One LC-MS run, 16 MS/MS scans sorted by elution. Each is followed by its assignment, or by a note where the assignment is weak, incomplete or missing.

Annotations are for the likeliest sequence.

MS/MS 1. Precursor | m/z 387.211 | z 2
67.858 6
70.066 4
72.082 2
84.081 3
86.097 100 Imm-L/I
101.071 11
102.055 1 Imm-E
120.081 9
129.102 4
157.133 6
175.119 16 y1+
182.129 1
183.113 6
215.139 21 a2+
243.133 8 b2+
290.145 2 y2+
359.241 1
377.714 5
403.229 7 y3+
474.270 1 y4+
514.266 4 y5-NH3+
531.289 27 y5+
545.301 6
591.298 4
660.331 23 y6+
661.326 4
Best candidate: LEGAIDR
Reliability: 0.99
Modified residues: none; Organism: Pseudomonas putida; Precursor neutral mass: 772.407 Da

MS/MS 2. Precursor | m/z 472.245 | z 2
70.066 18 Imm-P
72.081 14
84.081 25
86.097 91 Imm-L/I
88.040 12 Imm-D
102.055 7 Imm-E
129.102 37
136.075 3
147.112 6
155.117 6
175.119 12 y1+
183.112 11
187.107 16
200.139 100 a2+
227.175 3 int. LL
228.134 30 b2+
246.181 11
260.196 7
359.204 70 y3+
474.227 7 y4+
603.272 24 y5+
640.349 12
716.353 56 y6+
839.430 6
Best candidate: NLLEDPSR
Reliability: 0.99
Modified residues: none; Precursor neutral mass: 942.475 Da

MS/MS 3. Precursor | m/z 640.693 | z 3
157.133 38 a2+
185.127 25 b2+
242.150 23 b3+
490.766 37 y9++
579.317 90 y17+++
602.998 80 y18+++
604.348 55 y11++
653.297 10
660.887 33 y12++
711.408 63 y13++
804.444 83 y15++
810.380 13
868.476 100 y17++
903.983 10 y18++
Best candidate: LAGAGETIKVPSVGDRPPR
Reliability: 0.90
Modified residues: none; Organism: Pseudomonas putida; Precursor neutral mass: 1919.057 Da

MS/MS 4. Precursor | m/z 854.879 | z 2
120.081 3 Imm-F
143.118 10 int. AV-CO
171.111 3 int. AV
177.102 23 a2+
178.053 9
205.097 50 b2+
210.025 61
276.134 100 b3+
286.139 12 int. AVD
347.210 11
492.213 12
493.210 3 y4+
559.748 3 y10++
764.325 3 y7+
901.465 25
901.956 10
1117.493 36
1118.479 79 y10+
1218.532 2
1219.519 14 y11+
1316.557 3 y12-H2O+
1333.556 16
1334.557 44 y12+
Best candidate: GFAVDTPEQAAEAC[+57.0215]DK
Reliability: 0.90
Modified residues: carbamidomethylation on C14; Organism: Pseudomonas putida; Precursor neutral mass: 1707.743 Da

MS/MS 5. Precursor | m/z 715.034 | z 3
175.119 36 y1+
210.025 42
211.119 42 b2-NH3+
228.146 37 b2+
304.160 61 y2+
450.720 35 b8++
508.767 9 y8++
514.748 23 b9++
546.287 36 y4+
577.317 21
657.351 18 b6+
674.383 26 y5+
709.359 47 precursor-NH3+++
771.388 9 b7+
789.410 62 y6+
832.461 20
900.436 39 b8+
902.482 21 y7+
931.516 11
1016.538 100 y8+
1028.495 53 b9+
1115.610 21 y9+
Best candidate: ARPFGQNEQVNLDKLEER
Reliability: 0.99
Modified residues: none; Organism: Pseudomonas putida; Precursor neutral mass: 2142.080 Da

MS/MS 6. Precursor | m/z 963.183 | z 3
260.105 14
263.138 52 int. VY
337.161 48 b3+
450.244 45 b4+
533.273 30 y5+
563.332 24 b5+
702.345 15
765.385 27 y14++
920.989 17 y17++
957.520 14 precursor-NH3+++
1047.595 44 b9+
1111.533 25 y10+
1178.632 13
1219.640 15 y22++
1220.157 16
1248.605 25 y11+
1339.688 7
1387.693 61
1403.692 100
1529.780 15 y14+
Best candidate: AQHILKEQVPITPIAHSTVYQPMSAK
Reliability: 0.90
Modified residues: none; Organism: Pseudomonas putida; Precursor neutral mass: 2886.527 Da

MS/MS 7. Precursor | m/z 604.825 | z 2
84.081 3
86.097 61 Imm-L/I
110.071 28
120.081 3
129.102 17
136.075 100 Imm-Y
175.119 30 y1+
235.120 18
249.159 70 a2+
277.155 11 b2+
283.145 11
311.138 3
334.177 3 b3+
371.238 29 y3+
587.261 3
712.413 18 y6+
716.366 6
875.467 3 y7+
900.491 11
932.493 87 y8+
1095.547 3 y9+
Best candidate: LYGYNNLPVR
Reliability: 0.99
Modified residues: none; Organism: Pseudomonas putida; Precursor neutral mass: 1207.635 Da

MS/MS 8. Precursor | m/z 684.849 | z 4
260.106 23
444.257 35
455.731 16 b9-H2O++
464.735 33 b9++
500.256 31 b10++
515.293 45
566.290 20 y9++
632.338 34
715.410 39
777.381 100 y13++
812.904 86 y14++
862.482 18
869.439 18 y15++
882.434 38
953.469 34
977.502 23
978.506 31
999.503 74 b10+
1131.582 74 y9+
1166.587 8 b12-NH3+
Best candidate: TNRMPLGSAALAGTTYPIDRELTC[+57.0215]K
Reliability: 0.60
Competing matches: none of these [0.40]
Precursor neutral mass: 2735.367 Da
Apparently also in the isolation window: MAGMDFSIAPATR/2 at m/z 684.32, with b3+ = 260.106; y4+ = 444.257; y5+ = 515.293; y7+ = 715.410; y8+ = 862.482; y9+ = 977.502

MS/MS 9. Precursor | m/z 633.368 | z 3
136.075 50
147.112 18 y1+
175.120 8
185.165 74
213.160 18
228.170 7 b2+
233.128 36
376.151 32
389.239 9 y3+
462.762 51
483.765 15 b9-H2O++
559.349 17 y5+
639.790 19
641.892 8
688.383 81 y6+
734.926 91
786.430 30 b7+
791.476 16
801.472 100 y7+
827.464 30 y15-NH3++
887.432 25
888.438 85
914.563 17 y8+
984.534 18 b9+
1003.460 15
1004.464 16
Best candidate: VKVKDTDPTILEAVLEK
Reliability: 0.99
Modified residues: none; Organism: Pseudomonas putida; Precursor neutral mass: 1897.082 Da

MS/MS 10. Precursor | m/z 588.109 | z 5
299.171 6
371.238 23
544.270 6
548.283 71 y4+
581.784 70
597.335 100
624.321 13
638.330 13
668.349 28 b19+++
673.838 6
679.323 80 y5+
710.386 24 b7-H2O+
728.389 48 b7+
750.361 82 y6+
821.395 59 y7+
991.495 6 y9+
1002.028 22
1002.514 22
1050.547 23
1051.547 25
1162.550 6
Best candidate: ALKAEQSLPVFIHSHDTAGLAAMC[+57.0215]QLK
Reliability: 0.90
Modified residues: carbamidomethylation on C24; Organism: Pseudomonas putida; Precursor neutral mass: 2935.509 Da

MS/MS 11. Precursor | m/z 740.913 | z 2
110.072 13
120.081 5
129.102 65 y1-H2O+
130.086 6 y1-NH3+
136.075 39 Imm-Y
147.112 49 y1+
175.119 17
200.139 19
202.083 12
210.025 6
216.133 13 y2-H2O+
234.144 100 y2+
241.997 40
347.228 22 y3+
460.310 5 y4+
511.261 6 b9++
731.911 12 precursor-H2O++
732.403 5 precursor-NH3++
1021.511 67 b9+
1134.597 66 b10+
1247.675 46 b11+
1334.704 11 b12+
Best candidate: YRVLATMGELLSK
Reliability: 0.90
Modified residues: none; Organism: Pseudomonas putida; Precursor neutral mass: 1479.811 Da

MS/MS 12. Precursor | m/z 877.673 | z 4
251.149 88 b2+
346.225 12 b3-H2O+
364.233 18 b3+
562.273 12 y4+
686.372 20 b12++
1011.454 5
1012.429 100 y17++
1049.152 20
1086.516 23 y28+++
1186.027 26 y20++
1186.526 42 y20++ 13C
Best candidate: HLILAAIEEFPHIPVC[+57.0215]MHQDHGTSPDVC[+57.0215]QR
Reliability: 0.60
Competing matches: none of these [0.40]
Precursor neutral mass: 3506.663 Da

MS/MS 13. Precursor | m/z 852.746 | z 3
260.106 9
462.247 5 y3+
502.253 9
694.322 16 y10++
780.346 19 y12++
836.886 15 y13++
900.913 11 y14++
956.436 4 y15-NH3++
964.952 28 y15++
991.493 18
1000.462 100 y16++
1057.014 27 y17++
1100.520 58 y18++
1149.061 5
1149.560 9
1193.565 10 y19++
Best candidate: VAWSIAQQLGDQEFYSRDWTR
Reliability: 0.99
Modified residues: none; Organism: Pseudomonas putida; Precursor neutral mass: 2555.216 Da

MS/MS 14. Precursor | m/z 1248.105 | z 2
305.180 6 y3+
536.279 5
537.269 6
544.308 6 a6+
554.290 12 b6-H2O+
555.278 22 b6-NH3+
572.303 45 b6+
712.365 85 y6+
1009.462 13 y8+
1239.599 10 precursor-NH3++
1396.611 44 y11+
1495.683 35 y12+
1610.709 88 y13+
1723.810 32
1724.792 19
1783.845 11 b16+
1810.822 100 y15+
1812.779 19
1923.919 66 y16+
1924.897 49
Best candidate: STLGNVLSIDVC[+57.0215]NLC[+57.0215]HPFYTGK
Reliability: 0.90
Modified residues: carbamidomethylation on C12 and carbamidomethylation on C15; Organism: Pseudomonas putida; Precursor neutral mass: 2494.195 Da

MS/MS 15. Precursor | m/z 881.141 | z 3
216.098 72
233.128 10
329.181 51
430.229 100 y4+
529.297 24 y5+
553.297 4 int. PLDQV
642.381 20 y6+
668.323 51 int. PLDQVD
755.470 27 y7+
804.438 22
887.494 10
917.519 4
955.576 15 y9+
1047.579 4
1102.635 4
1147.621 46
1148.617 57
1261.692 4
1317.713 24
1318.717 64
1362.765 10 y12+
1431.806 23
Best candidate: IVPLDQVDPQSSPYFSLIIVPGEK
Reliability: 0.90
Modified residues: none; Organism: Pseudomonas putida; Precursor neutral mass: 2640.401 Da

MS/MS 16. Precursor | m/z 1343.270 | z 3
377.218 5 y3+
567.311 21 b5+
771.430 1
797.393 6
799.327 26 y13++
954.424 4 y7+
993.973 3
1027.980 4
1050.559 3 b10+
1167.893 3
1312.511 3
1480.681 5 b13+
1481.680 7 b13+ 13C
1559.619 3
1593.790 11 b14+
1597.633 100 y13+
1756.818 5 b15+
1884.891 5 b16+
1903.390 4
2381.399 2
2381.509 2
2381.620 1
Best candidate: IPNELPVDTAWEDIYQTSASSLPSNDDDEWDFTTR
Reliability: 0.90
Modified residues: none; Organism: Pseudomonas putida; Precursor neutral mass: 4026.788 Da

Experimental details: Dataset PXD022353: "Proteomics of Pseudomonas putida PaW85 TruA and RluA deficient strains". This one is from Pseudomonas putida KT2440. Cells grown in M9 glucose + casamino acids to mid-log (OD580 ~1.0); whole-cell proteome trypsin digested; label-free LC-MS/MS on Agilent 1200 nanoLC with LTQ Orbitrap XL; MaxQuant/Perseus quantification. Sample conditions: strain: PaW85 (KT2440 isogenic); material: whole cells; genotype: rluA deletion; medium: M9 glucose + casamino acids; time: mid-log phase. Protease: trypsin. The instrument in this experiment was LTQ Orbitrap XL.